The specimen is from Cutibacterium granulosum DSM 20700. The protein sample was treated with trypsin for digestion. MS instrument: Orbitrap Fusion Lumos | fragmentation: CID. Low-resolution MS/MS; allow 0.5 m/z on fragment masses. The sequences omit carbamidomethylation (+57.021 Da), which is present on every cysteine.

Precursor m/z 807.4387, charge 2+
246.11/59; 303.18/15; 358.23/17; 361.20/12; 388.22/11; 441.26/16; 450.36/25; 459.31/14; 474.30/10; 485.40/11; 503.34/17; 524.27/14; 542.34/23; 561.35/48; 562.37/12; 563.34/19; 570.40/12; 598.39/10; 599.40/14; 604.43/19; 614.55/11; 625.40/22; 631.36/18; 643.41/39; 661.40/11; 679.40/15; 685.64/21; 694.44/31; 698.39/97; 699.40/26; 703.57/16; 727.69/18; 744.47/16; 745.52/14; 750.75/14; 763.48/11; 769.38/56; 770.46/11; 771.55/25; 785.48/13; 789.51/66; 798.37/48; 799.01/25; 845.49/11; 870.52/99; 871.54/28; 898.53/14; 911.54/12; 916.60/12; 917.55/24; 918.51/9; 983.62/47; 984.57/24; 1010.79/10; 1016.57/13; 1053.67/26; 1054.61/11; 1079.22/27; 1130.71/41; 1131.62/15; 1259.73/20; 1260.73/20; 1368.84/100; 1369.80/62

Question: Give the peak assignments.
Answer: {"y2": 246.11, "y3": 361.20, "y4": 474.30, "y5": 561.35, "y5 isotope": 562.37, "b5": 631.36, "y12^2+": 694.44, "y6": 698.39, "y6 isotope": 699.40, "b6": 744.47, "y7": 769.38, "y7 isotope": 770.46, "p-18^2+": 798.37, "b7": 845.49, "y8": 870.52, "y8 isotope": 871.54, "b8-18": 898.53, "b8": 916.60, "y9": 983.62, "y9 isotope": 984.57, "b9": 1053.67, "b9 isotope": 1054.61, "y10": 1130.71, "y10 isotope": 1131.62, "y11": 1259.73, "y11 isotope": 1260.73, "b12": 1368.84, "b12 isotope": 1369.80}

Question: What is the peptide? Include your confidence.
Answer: LLQEFLTAHSIDAR
Confidence: secure

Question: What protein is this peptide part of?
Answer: ATP phosphoribosyltransferase (hisG, U1EUQ0), residues 135 to 148.

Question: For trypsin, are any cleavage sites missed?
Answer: No, none.

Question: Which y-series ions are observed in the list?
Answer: y2, y3, y4, y5, y6, y7, y8, y9, y10, y11 and y12.